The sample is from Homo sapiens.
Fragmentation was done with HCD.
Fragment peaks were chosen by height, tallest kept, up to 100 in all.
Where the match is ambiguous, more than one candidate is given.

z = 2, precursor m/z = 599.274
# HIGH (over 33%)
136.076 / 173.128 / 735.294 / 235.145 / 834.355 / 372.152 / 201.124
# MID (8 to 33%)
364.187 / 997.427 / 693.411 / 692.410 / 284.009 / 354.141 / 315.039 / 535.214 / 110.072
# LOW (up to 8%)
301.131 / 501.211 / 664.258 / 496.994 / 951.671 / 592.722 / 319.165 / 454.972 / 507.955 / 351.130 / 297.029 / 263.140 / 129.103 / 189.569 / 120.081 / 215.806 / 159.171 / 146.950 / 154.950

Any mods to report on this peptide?
No modifications to list.

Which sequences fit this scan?
SLYVAEYHSE - 99%

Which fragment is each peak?
y3 = 372.152, y4 = 535.214, y5 = 664.258, y6 = 735.294, y7 = 834.355, y8 = 997.427, b2 = 201.124, b3 = 364.187, y3-H2O = 354.141, a2 = 173.128, int. YV-CO = 235.145, int. YV = 263.140, int. YH = 301.131, int. AEYH = 501.211, imm(H) = 110.072, imm(Y) = 136.076